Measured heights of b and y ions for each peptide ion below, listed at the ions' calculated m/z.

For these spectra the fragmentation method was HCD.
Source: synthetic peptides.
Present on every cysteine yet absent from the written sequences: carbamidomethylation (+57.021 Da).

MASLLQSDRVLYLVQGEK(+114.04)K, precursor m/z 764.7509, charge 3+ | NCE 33
147.113 25 y1+
203.085 68 b2+
290.117 54 b3+
389.251 85 y2+
403.201 18 b4+
501.755 22 b9++
516.285 8 b5+
518.293 16 y3+
551.290 27 b10++
575.315 100 y4+
607.832 14 b11++
689.363 14 b12++
703.373 66 y5+
723.925 14 y11++
781.438 9 y12++
802.442 77 y6+
824.954 45 y13++
888.984 93 y14++
915.526 45 y7+
945.526 91 y15++
1002.068 29 y16++
1045.584 92 y17++
1073.570 9 b18++
1078.589 38 y8+
1081.102 40 y18++
1101.572 23 b10+
1191.673 7 y9+
1214.656 38 b11+
1377.719 33 b12+
1490.804 12 b13+

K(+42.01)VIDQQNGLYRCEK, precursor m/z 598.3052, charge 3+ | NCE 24
147.113 2 y1+
270.181 21 b2+
383.265 4 b3+
463.232 2 y7++
584.282 3 y9++
648.312 11 y10++
705.825 27 y11++
755.350 1 y5+
762.367 100 y12++
811.901 15 y13++
925.456 2 y7+

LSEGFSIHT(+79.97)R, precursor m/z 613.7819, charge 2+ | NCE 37
175.119 100 y1+
201.123 75 b2+
449.203 14 y7++
693.308 37 y5+
897.398 40 y7+

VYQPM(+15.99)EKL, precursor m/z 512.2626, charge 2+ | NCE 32
132.102 3 y1+
260.197 9 y2+
263.139 23 b2+
317.167 2 y5++
389.239 7 y3+
391.198 6 b3+
462.728 1 y7++
536.275 9 y4+
633.328 100 y5+
761.386 14 y6+
892.423 2 b7+
924.450 11 y7+

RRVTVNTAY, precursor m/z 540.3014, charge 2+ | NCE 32
182.081 44 y1+
253.118 23 y2+
257.166 4 b4++
306.701 5 b5++
313.210 5 b2+
354.166 3 y3+
363.722 29 b6++
412.278 3 b3+
414.246 82 b7++
449.764 100 b8++
468.209 1 y4+
612.394 2 b5+
726.437 4 b6+
827.485 1 b7+
898.522 3 b8+
923.495 2 y8+

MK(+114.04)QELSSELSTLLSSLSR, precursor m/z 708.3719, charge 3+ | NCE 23
175.119 5 y1+
262.151 15 y2+
374.186 4 b2+
375.235 10 y3+
388.237 1 y7++
438.761 3 y8++
459.721 1 b7++
462.267 36 y4+
482.277 3 y9++
502.244 2 b3+
524.242 17 b8++
538.819 1 y10++
549.299 84 y5+
580.784 28 b9++
624.300 13 b10++
631.287 2 b4+
662.383 100 y6+
674.824 17 b11++
690.372 5 y13++
731.366 31 b12++
744.371 9 b5+
775.467 25 y7+
787.908 26 b13++
831.403 21 b6+
874.940 2 b15++
875.465 3 y16++
876.515 19 y8+
918.435 4 b7+
931.482 2 b16++
963.547 29 y9+
974.998 2 b17++
1047.478 17 b8+
1076.631 5 y10+
1160.562 6 b9+
1247.594 4 b10+
1348.641 3 b11+
1461.725 2 b12+